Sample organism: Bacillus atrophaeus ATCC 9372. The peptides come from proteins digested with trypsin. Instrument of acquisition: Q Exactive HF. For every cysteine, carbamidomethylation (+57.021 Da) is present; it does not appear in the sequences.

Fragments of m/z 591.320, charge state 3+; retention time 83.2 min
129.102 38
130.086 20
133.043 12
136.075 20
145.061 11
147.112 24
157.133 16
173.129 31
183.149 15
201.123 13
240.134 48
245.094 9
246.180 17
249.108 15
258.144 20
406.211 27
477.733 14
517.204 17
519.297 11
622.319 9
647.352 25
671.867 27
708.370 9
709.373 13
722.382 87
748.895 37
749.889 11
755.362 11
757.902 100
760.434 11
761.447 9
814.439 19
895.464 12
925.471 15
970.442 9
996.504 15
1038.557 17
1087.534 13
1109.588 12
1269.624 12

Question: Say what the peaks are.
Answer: 129.10 -> y1-H2O, 130.09 -> y1-NH3, 133.04 -> C(cam) immonium, 145.06 -> b2, 147.11 -> y1, 173.13 -> int. SL-CO, 201.12 -> int. SL, 240.13 -> b3-H2O, 246.18 -> y2, 258.14 -> b3, 406.21 -> y3, 519.30 -> y4, 622.32 -> y11^2, 647.35 -> y6, 671.87 -> y12^2, 722.38 -> y13^2, 748.90 -> y14-H2O^2, 755.36 -> b15-NH3^2, 757.90 -> y14^2, 760.43 -> y7, 814.44 -> y15^2, 1087.53 -> y10

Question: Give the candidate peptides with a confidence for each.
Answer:
  GSLATVRPDDLGAICVK (confidence 0.99)

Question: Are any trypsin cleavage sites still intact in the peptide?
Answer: None were missed.

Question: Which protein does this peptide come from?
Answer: acetyl-CoA C-acyltransferase (BATR1942_14335, A0ABM5M0X5), residues 20 to 36.

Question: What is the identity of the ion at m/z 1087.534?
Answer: The peak at m/z 1087.534 is assigned to y10, which represents the last 10 residues (PDDLGAICVK), charge 1+.